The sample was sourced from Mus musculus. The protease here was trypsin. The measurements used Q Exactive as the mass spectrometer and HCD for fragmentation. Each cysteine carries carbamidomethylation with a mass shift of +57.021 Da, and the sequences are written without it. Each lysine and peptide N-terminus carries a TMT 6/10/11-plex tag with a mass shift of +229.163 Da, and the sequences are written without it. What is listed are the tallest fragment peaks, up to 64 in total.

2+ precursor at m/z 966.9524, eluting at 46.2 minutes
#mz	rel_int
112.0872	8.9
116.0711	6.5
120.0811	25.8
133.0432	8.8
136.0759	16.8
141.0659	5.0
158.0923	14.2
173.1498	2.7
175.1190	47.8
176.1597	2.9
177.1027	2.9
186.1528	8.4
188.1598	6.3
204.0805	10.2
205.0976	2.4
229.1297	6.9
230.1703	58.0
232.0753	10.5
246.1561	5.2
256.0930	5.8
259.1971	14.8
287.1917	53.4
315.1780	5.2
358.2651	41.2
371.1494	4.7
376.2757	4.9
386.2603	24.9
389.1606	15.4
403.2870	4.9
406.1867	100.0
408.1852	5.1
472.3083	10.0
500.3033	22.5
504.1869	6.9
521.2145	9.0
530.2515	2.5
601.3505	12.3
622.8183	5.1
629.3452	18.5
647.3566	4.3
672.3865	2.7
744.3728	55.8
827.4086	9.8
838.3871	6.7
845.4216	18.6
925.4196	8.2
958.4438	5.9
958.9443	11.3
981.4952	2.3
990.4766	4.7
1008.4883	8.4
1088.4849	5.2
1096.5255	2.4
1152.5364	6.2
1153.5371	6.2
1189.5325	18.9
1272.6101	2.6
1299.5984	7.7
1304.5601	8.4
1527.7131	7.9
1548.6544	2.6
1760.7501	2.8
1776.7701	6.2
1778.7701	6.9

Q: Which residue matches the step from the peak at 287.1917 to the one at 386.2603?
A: The gap equals 99.0686 and corresponds to valine (V), which has a residue mass of 99.0684.

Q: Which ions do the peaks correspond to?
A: {"175.1190": "y1+ +R", "246.1561": "y2+ +A", "406.1867": "y3+ +C", "521.2145": "y4+ +D", "838.3871": "y7+ +GFL", "925.4196": "y8+ +S", "1088.4849": "y9+ +Y", "1189.5325": "y10+ +T", "1304.5601": "y11+ +D", "287.1917": "b1+ +G", "386.2603": "b2+ +V", "500.3033": "b3+ +N", "629.3452": "b4+ +E", "744.3728": "b5+ +D", "845.4216": "b6+ +T", "1008.4883": "b7+ +Y", "1152.5364": "b9+ +SG", "1299.5984": "b10+ +F", "1527.7131": "b12+ +LD", "158.0923": "y1-NH3+", "229.1297": "y2-NH3+", "389.1606": "y3-NH3+", "504.1869": "y4-NH3+", "827.4086": "b6-H2O+", "990.4766": "b7-H2O+", "259.1971": "a1+", "358.2651": "a2+", "472.3083": "a3+", "601.3505": "a4+", "958.4438": "p-NH3++", "177.1027": "int. GF-CO", "204.0805": "int. CA-CO", "205.0976": "int. GF", "232.0753": "int. CA", "112.0872": "immonium R-NH3", "120.0811": "immonium F", "133.0432": "immonium C(cam)", "136.0759": "immonium Y", "230.1703": "intact tag", "958.9443": "p-NH3++ isotope", "1153.5371": "b9+ isotope"}

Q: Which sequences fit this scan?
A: {"GVNEDTYSGFLDCAR": 0.99}